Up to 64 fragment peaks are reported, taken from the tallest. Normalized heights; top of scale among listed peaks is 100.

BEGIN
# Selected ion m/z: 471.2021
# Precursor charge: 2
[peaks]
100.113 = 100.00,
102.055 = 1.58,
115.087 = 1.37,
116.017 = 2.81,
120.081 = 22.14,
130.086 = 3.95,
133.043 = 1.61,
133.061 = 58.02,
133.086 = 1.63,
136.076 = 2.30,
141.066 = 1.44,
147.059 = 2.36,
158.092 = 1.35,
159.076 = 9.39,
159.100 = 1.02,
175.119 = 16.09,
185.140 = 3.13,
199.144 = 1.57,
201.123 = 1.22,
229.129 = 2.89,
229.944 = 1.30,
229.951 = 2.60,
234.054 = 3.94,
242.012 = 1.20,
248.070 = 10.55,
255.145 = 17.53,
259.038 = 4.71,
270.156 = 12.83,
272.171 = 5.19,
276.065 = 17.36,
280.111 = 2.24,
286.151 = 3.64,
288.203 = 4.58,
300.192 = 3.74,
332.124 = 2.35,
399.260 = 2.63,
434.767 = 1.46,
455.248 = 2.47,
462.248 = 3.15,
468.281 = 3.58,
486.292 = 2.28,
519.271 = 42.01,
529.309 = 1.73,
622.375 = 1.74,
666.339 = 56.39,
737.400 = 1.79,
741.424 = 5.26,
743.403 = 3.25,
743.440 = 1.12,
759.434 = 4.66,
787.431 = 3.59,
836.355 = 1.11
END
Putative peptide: DC[Carbamidomethyl]FGC[Propionamide]LR (highly likely)
Calculated mass: 940.3895 Da | Mass error: +0.1 ppm | Intensity explained: 37% | Bonds covered: 5 of 6 | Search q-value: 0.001 | Source protein: Barrier-to-autointegration factor (Banf1, O54962) | Position in protein: 76-82 | Organism: Mus musculus
Peak annotations: y1 at 175.12 | y2 at 288.20 | y3 at 462.25 | y4 at 519.27 | y5 at 666.34 | b2 at 276.07 | y1-NH3 at 158.09 | a2 at 248.07 | imm(F) at 120.08 | imm(C(cam)) at 133.04

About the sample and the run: Biological source: Mus musculus. Enzymatic digestion was performed using trypsin. Which instrument? Q Exactive HF. Charge deconvolution was applied to those fragments whose charge was readable.